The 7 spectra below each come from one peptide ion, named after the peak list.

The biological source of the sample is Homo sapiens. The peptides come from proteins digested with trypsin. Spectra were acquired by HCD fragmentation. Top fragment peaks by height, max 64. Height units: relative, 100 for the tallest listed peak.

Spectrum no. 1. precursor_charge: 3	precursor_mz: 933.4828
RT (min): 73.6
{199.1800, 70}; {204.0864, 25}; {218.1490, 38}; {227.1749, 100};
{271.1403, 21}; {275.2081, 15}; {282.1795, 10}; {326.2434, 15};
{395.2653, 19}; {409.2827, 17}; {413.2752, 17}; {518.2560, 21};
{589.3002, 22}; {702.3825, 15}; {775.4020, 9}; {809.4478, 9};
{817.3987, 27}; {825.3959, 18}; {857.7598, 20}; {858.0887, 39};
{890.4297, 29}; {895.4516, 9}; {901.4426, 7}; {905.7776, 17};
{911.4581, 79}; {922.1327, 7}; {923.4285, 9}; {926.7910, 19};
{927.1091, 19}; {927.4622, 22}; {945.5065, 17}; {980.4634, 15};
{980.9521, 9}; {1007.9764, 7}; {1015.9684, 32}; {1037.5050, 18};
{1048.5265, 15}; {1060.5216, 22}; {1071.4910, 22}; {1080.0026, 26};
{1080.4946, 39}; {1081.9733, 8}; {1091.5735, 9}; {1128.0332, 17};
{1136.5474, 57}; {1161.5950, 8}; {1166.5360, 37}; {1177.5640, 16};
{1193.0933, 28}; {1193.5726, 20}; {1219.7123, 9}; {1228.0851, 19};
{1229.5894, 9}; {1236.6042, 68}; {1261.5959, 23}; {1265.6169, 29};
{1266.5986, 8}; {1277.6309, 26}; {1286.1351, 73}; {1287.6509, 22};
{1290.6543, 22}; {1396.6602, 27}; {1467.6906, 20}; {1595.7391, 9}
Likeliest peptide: ILVSLLQANRNEGDDVDKDLAGQDAK picked at isotope +1
Confidence: 0.90
Cleavages seen: 16 of 25
Assignments: 227.1749 = b2, 1286.1351 = y24^2, 199.1800 = a2, 1236.6042 = y23^2, 1136.5474 = y21^2, 858.0887 = y24^3 iso1, 1080.4946 = y20^2 iso1, 218.1490 = y2, 1015.9684 = y19^2, 1193.0933 = y22^2, 817.3987 = y8, 1277.6309 = y24-NH3^2, 1080.0026 = y20^2, 1060.5216 = y10, 1290.6543 = b24^2, 589.3002 = y6, 1071.4910 = y20-NH3^2, 927.4622 = prec-NH3^3, 518.2560 = y5, 857.7598 = y24^3, 1228.0851 = y23-NH3^2, 395.2653 = b4-H2O, 945.5065 = y9, 413.2752 = b4, 1128.0332 = y21-NH3^2, 702.3825 = y7, 326.2434 = b3, 1048.5265 = b19^2, 980.4634 = y18^2, 923.4285 = y17^2, 895.4516 = y25^3

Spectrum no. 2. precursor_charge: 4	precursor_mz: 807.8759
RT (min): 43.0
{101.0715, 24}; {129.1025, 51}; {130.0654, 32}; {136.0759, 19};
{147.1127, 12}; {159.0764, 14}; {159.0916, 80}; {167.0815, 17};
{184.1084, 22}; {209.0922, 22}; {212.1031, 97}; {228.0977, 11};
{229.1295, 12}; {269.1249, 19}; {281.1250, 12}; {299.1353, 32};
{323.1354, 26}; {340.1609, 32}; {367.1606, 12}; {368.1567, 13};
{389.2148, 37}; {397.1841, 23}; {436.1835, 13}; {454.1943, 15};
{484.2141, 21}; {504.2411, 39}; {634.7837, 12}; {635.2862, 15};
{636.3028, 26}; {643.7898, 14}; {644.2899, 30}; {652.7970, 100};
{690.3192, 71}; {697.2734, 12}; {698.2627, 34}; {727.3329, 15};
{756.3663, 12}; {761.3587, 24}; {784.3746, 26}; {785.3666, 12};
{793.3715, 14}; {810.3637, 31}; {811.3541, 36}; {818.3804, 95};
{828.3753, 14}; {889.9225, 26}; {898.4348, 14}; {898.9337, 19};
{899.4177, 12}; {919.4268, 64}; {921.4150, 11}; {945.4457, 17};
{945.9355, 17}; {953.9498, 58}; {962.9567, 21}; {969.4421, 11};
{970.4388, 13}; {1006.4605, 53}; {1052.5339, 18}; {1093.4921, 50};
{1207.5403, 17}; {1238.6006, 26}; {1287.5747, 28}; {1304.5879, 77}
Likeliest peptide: QPTGSDELKIGEWSGPNQPNSSTGAWDNQK
Confidence: 0.90
Cleavages seen: 14 of 29
Assignments: 652.7970 = y12^2, 212.1031 = int(PN), 818.3804 = y7, 159.0916 = imm. W, 1304.5879 = y12, 690.3192 = y5, 919.4268 = y8, 953.9498 = b18-H2O^2, 1006.4605 = y9, 129.1025 = y1-H2O, 1093.4921 = y10, 504.2411 = y4, 389.2148 = y3, 811.3541 = b8-NH3, 698.2627 = b7-NH3, 299.1353 = int(PNS), 340.1609 = int(PNQ), 810.3637 = b8-H2O, 644.2899 = y12-NH3^2, 1238.6006 = b12-NH3, 889.9225 = b17-H2O^2, 784.3746 = b15-H2O^2, 101.0715 = a1, 761.3587 = y6, 397.1841 = int(GPNQ), 209.0922 = b2-NH3, 184.1084 = int(PN-CO), 962.9567 = b18^2, 269.1249 = int(GPN), 898.9337 = b17^2, 1052.5339 = b10-NH3, 1207.5403 = y11, 454.1943 = b5-NH3, 793.3715 = b15^2, 643.7898 = y12-H2O^2, 159.0764 = int(TG), 828.3753 = b8, 367.1606 = b4-NH3, 281.1250 = int(PNS-H2O), 697.2734 = b7-H2O, 147.1127 = y1

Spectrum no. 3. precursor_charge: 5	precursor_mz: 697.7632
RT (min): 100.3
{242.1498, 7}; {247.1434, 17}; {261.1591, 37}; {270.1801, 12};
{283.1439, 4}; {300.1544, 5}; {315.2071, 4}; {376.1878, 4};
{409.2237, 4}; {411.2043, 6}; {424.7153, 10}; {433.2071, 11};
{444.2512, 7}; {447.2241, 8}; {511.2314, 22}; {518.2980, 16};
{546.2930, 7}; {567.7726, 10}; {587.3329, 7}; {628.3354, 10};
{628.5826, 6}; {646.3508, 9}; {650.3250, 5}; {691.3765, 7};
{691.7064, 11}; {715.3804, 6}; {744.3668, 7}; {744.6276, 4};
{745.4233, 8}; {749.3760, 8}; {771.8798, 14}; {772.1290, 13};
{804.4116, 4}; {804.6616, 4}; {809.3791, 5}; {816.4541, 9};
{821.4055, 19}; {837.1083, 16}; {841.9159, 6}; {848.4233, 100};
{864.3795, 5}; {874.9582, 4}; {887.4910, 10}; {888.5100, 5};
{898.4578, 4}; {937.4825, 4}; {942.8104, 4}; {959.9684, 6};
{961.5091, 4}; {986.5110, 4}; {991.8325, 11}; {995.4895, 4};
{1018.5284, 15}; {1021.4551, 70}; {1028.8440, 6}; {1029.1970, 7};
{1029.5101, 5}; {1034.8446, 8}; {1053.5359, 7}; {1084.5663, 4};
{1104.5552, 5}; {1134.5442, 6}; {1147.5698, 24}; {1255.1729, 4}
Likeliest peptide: VAVIQFSDDPKVEFLLNAHSSKDEVQNAVQR picked at isotope +1
Confidence: 0.90
Cleavages seen: 10 of 30
Assignments: 837.1083 = y22^3, 270.1801 = b3, 991.8325 = y26^3, 628.3354 = y11-H2O^2, 749.3760 = y13^2, 745.4233 = b7, 587.3329 = y5, 1053.5359 = b19-H2O^2, 841.9159 = y15^2, 715.3804 = y6, 942.8104 = y25^3, 1255.1729 = y22^2, 898.4578 = y16^2

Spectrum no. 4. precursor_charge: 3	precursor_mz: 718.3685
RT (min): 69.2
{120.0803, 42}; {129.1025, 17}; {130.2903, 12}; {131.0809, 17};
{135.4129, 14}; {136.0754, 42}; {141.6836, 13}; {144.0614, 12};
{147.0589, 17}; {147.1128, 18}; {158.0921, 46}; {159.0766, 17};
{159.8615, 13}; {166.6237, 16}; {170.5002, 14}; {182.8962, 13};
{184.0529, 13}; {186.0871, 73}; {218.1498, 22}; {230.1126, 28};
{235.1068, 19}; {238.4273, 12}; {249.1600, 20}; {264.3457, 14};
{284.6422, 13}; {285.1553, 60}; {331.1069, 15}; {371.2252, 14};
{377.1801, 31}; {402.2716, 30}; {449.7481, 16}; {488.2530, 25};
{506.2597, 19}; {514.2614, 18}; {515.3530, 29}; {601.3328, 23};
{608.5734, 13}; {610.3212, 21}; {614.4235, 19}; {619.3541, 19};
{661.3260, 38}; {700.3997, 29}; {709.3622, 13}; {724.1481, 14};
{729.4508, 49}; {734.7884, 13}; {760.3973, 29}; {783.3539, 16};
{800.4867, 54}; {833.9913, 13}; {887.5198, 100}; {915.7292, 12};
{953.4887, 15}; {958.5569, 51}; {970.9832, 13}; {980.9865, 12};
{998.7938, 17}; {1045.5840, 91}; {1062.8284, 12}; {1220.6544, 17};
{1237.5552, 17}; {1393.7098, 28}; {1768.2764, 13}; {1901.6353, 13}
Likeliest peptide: [+43.0058]-NAVTQFVSSMSASADVLALAK
Confidence: 0.99
Cleavages seen: 10 of 20
Assignments: 887.5198 = y9, 1045.5840 = y11, 800.4867 = y8, 958.5569 = y10, 729.4508 = y7, 120.0803 = imm. F, 377.1801 = int(TQF), 402.2716 = y4, 515.3530 = y5, 230.1126 = int(ASA), 218.1498 = y2, 614.4235 = y6, 147.1128 = y1, 129.1025 = y1-H2O

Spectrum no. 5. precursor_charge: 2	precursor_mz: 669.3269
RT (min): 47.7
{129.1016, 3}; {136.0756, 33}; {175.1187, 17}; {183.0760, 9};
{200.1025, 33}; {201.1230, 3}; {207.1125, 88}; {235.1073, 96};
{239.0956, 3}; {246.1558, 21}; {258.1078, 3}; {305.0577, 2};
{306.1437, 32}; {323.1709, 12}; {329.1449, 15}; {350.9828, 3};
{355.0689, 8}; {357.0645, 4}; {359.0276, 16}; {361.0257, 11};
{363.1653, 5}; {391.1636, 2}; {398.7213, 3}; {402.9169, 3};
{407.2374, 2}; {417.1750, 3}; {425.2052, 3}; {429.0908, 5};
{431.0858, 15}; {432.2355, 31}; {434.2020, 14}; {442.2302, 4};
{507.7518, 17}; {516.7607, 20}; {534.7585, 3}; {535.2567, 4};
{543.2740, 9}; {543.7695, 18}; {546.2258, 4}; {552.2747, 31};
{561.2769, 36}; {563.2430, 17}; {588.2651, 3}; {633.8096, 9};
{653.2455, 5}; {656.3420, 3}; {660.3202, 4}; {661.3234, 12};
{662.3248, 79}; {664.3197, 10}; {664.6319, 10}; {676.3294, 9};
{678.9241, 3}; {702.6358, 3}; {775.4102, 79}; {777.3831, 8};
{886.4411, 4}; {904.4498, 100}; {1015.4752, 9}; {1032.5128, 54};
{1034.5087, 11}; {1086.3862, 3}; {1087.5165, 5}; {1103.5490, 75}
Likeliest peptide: AYAQQ[+0.9840]LTEWAR
Confidence: 0.99
Cleavages seen: 10 of 10
Assignments: 904.4498 = y7, 235.1073 = b2, 207.1125 = a2, 662.3248 = y5, 775.4102 = y6, 1103.5490 = y9, 1032.5128 = y8, 561.2769 = y4, 136.0756 = imm. Y, 200.1025 = int(AQ), 306.1437 = b3, 432.2355 = y3, 552.2747 = y9^2, 246.1558 = y2, 516.7607 = y8^2, 543.7695 = y9-NH3^2, 175.1187 = y1, 563.2430 = b5, 507.7518 = y8-H2O^2, 329.1449 = int(AQQ[+0.9840]), 434.2020 = b4, 676.3294 = b6, 1015.4752 = y8-NH3, 633.8096 = y10^2, 543.2740 = y4-H2O, 777.3831 = b7, 363.1653 = int(YAQ), 886.4411 = y7-H2O, 660.3202 = prec-H2O^2, 546.2258 = b5-NH3, 442.2302 = int(AQQ[+0.9840]L), 258.1078 = int(QQ[+0.9840]), 417.1750 = b4-NH3

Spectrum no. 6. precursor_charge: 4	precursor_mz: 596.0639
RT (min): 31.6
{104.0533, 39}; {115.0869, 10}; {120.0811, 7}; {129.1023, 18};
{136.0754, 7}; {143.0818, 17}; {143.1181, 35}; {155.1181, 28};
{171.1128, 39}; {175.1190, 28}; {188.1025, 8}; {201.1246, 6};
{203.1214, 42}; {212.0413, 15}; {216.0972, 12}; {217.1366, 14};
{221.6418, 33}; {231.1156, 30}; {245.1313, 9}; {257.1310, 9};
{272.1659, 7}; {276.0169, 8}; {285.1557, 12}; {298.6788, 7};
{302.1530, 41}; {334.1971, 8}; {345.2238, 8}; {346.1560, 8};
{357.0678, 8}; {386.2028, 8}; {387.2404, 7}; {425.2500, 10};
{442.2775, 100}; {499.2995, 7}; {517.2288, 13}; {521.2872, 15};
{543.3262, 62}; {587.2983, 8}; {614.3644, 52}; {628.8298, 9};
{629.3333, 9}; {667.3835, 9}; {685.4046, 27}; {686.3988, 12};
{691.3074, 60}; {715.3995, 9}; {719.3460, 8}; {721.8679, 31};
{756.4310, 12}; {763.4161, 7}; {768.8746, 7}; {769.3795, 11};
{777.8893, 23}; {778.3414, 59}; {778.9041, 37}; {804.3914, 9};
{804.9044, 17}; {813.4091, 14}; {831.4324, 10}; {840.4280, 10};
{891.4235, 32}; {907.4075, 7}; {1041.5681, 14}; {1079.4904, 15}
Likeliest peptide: VANTSTQTMGPRPAAAAAAATPAVR
Confidence: 0.90
Cleavages seen: 11 of 24
Assignments: 442.2775 = y4, 543.3262 = y5, 614.3644 = y6, 104.0533 = imm. M, 171.1128 = b2, 143.1181 = a2, 221.6418 = y4^2, 175.1190 = y1, 685.4046 = y7, 777.8893 = b16^2, 143.0818 = int(AA), 813.4091 = b17^2, 216.0972 = int(NT), 285.1557 = b3, 756.4310 = y8, 769.3795 = b16-NH3^2, 115.0869 = int(AA-CO), 425.2500 = y4-NH3, 667.3835 = y7-H2O, 715.3995 = y16-H2O^2, 334.1971 = y7-H2O^2, 386.2028 = b4, 345.2238 = y3, 188.1025 = int(NT-CO), 272.1659 = y5^2, 298.6788 = y6-H2O^2, 768.8746 = b16-H2O^2

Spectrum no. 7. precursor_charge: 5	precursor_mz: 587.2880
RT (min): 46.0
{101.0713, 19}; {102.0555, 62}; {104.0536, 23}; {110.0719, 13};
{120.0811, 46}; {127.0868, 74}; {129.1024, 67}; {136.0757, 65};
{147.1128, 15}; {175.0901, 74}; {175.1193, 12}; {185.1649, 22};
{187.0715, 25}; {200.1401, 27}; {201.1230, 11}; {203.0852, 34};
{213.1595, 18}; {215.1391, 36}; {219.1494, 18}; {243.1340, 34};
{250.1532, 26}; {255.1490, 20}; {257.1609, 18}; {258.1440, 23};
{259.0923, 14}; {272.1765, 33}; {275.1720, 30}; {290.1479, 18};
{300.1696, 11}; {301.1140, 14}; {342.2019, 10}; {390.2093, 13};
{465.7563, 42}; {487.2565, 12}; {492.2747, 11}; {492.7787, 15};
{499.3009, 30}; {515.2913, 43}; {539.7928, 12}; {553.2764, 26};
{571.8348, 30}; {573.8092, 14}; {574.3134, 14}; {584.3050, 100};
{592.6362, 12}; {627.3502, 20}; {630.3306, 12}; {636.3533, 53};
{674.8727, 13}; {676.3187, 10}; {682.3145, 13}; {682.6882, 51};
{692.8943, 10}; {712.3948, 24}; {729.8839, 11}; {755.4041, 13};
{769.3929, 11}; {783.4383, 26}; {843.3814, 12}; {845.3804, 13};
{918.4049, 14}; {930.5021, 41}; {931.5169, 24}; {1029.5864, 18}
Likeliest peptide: AMEEMNGKDLEGENIEIVFAKPPDQK
Confidence: 0.90
Cleavages seen: 12 of 25
Assignments: 584.3050 = y5, 175.0901 = a2, 129.1024 = y1-H2O, 102.0555 = imm. E, 636.3533 = y11^2, 120.0811 = imm. F, 515.2913 = y9^2, 465.7563 = y8^2, 930.5021 = y8, 203.0852 = b2, 275.1720 = y2, 571.8348 = y10^2, 783.4383 = y7, 712.3948 = y6, 258.1440 = y2-NH3, 104.0536 = imm. M, 627.3502 = y11-H2O^2, 101.0713 = imm. Q, 257.1609 = y2-H2O, 1029.5864 = y9, 147.1128 = y1, 301.1140 = int(GEN), 487.2565 = y4, 300.1696 = int(NGK), 692.8943 = y12^2, 342.2019 = int(EIV)